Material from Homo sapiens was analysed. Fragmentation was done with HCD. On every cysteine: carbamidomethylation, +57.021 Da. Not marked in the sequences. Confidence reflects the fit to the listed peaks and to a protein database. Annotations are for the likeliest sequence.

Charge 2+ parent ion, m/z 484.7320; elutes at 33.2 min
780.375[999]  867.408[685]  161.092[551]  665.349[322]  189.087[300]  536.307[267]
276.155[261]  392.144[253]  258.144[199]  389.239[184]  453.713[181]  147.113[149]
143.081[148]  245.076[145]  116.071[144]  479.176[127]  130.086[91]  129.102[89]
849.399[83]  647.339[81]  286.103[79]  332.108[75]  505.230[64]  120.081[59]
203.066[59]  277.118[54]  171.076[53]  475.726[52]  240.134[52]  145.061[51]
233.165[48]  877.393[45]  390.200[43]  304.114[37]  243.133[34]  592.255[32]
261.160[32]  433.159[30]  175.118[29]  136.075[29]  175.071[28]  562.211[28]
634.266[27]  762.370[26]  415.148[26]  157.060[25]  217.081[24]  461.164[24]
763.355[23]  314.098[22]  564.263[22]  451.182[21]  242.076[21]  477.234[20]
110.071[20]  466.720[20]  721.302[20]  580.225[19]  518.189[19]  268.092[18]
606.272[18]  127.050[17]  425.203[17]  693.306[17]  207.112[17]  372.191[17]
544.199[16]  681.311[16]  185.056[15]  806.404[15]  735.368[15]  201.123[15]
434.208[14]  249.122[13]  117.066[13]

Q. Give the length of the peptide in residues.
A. Residue count: 8.

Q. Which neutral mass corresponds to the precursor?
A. The value is 967.449 Da, the product of (m/z − 1.00728) and 2.

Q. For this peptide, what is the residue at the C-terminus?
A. Lysine (K).

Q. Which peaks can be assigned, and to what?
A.
y1 +K: 147.113
y2 +E: 276.155
y3 +I: 389.239
y4 +F: 536.307
y5 +E: 665.349
y6 +D: 780.375
y7 +S: 867.408
y7^2+: 434.208
b2 +TS: 189.087
b3 +D: 304.114
b4 +E: 433.159
b5 +F: 580.225
b6 +I: 693.306
y1-H2O: 129.102
y1-NH3: 130.086
y2-H2O: 258.144
y5-H2O: 647.339
y6-H2O: 762.370
y6-NH3: 763.355
y7-H2O: 849.399
y7-H2O^2+: 425.203
b2-H2O: 171.076
b3-H2O: 286.103
b4-H2O: 415.148
b5-H2O: 562.211
a2: 161.092
precursor-H2O^2+: 475.726
internal-SD-CO: 175.071
internal-SD-H2O: 185.056
internal-SD: 203.066
internal-DE-CO: 217.081
internal-FI-CO: 233.165
internal-IE: 243.133
internal-DE: 245.076
internal-EF-CO: 249.122
internal-FI: 261.160
internal-EF: 277.118
internal-SDE-H2O: 314.098
internal-SDE: 332.108
internal-EFI-H2O: 372.191
internal-EFI: 390.200
internal-DEF: 392.144
internal-SDEF: 479.176
internal-DEFI: 505.230
F immonium: 120.081

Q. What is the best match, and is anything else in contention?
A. TSDEFIEK
Posterior probability: 99%

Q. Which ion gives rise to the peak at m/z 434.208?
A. m/z 434.208 is due to y7^2+, that is, the last 7 residues (SDEFIEK), charge 2+.

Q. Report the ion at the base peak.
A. The peak at m/z 780.375 belongs to y6, i.e. the last 6 residues (DEFIEK), charge 1+.

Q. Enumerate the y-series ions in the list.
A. y1, y2, y3, y4, y5, y6 and y7.

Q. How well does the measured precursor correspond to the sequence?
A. The calculated value is m/z 484.7322, and the resulting error is -0.4 ppm.